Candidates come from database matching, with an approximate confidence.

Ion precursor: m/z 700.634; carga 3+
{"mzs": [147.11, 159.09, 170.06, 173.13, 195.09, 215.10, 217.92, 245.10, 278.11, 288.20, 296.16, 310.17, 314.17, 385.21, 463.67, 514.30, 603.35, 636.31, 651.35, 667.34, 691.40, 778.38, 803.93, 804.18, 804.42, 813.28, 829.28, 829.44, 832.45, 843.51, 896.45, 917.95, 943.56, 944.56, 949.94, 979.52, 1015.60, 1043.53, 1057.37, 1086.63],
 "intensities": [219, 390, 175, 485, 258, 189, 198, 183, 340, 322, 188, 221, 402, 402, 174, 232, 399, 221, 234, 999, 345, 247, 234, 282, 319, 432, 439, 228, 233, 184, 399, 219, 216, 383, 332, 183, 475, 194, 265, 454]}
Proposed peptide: GHNEM(+15.99)DEPMFTQPLM(+15.99)YK (prob. 98%)
Chemical formula: C90H134N22O30S3
Theoretical neutral mass: 2098.8798 Da
Matched intensity: 36%
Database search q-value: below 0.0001
Order not fixed by the main ion series: G1-H2, N3-E7, T11-Q12, P13-M15
Fragment annotation:
147.11	y1 +K
310.17	y2 +Y
667.34	y5 +PLM(+15.99)
896.45	y7 +TQ
1043.53	y8 +F
636.31	y10^2+ +PM
195.09	b2 +GH
829.28	b7
463.67	b8^2+ +P
1057.37	b9 +M
603.35	y5-64
778.38	y6-17
832.45	y7-64
979.52	y8-64

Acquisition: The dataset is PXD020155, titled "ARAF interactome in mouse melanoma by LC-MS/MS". Derived from Mus musculus. Conditions of this sample: strain: NRAS-mutated mouse melanoma cells; material: cultured melanoma cells; medium: HAM F-12 with 10% fetal bovine serum; extract: anti-ARAF immunoprecipitation, on-bead tryptic digest. Digestion of the proteins employed trypsin. Recorded with HCD fragmentation (instrument: Q Exactive HF-X).